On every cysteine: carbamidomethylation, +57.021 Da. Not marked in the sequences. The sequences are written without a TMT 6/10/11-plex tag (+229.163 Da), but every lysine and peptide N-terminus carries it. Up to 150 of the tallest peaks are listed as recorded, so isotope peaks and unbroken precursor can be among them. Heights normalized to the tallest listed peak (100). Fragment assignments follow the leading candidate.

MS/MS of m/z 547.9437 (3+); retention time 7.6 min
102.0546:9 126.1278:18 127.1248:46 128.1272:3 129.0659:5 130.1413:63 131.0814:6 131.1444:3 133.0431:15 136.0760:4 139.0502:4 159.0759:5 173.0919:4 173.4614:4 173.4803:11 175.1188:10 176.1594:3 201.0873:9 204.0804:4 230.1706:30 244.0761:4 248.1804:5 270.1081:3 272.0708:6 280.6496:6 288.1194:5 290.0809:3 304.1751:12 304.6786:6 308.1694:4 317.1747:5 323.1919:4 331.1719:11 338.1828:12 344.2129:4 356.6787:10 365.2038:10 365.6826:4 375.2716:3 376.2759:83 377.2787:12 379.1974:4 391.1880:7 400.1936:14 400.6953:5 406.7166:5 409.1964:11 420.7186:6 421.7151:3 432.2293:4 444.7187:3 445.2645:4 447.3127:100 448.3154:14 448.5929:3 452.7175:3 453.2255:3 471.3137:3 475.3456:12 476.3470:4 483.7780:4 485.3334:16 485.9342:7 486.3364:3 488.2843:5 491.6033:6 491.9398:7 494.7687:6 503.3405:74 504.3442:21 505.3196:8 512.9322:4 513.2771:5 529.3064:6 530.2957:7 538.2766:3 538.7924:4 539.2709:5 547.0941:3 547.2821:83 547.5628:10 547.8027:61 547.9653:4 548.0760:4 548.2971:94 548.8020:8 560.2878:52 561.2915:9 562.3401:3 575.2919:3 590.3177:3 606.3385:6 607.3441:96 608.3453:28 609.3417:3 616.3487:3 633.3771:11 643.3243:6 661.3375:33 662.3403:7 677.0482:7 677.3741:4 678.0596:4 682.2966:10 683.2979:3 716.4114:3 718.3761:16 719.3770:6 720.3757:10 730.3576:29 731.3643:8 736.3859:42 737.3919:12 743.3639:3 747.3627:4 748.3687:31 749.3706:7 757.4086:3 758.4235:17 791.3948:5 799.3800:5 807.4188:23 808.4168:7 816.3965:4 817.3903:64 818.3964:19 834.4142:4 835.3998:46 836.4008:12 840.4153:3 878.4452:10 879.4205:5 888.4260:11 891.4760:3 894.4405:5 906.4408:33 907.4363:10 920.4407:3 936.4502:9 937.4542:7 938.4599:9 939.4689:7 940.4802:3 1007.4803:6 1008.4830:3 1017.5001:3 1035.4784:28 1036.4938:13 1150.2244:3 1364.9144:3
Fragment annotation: {"447.3127": "y(2)", "607.3441": "y(3)", "376.2759": "y(1)", "817.3903": "b(6)-H2O", "130.1413": "reporter ion", "560.2878": "b(3)", "127.1248": "reporter ion", "835.3998": "b(6)", "736.3859": "y(4)", "906.4408": "b(7)", "661.3375": "b(4)", "748.3687": "b(5)", "230.1706": "whole tag", "730.3576": "b(5)-H2O", "608.3453": "y(3) isotope", "1035.4784": "b(8)", "807.4188": "y(5)", "818.3964": "b(6)-H2O isotope", "126.1278": "reporter ion", "718.3761": "y(4)-H2O", "133.0431": "imm(C(cam))", "448.3154": "y(2) isotope", "737.3919": "y(4) isotope", "304.1751": "y(3)(2+)", "836.4008": "b(6) isotope", "377.2787": "y(1) isotope", "888.4260": "b(7)-H2O", "720.3757": "a(5)", "907.4363": "b(7) isotope", "878.4452": "a(7)", "201.0873": "internal AE", "102.0546": "imm(E)", "561.2915": "b(3) isotope", "731.3643": "b(5)-H2O isotope", "662.3403": "b(4) isotope", "749.3706": "b(5) isotope", "808.4168": "y(5) isotope", "643.3243": "b(4)-H2O", "131.0814": "internal SA-CO", "272.0708": "internal EC-H2O", "304.6786": "y(3)(2+) isotope", "1007.4803": "a(8)", "719.3770": "y(4)-H2O isotope", "159.0759": "internal SA", "288.1194": "internal SAE", "445.2645": "b(2)", "173.0919": "internal AE-CO", "344.2129": "b(1)", "590.3177": "y(3)-NH3", "270.1081": "internal SAE-H2O", "290.0809": "internal EC", "128.1272": "reporter ion", "131.1444": "reporter ion", "1008.4830": "a(8) isotope"}
Sequence: NTDTSSAECAK, probability 0.99
Modifications: only the fixed ones
Molecular formula: C60[13C]8H114N16[15N]2O26S
Mass error: +0.7 ppm
Share of listed intensity explained: 57%
Bonds covered: 10 of 10
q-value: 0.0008
Protein match: Uncharacterized protein (CHLRE_02g095125v5, A0A2K3E1T9)
Position in protein: 1016-1026
Neutral mass: 1640.809 Da
Order not shown by the fragments: none

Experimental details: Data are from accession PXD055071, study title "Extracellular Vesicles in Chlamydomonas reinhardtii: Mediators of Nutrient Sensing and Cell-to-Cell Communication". Sampled organism(s): Chlamydomonas reinhardtii. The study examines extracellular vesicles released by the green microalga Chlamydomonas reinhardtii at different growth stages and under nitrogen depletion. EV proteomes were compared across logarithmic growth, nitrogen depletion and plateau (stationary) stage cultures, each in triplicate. The sample: material: extracellular vesicles from culture medium. Digestion protease: trypsin. Mass spectrometer Orbitrap Fusion, fragmentation HCD.